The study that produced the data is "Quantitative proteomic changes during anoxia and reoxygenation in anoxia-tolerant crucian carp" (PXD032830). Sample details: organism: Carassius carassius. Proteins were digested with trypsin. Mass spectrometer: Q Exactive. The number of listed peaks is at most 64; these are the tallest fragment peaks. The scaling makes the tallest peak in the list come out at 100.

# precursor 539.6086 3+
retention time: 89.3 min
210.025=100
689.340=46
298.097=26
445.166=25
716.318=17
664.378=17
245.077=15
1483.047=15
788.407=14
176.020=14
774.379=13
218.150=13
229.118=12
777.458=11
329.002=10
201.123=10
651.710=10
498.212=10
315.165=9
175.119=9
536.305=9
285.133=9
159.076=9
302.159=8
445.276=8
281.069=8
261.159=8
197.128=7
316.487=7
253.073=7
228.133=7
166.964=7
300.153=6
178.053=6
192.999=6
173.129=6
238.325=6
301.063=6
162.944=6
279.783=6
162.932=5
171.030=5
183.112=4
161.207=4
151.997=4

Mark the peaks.
218.150	y2 +AK
445.276	y4 +LN
689.340	y6 +DE
788.407	y7 +V
159.076	b2 +AS
285.133	b5^2 +LC[Carbamidomethyl]H
716.318	b6 +F
201.123	y2-NH3
315.165	y3-NH3
445.166	int(C[Carbamidomethyl]HF)
498.212	int(SLC[Carbamidomethyl]H)

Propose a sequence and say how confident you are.
#1 ASLC[Carbamidomethyl]HFIVDELNAK - 99%

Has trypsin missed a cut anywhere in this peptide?
Zero.

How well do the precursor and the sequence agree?
The error is +0.7 ppm relative to the theoretical m/z of 539.6082.

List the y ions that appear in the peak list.
y2, y4, y6 and y7.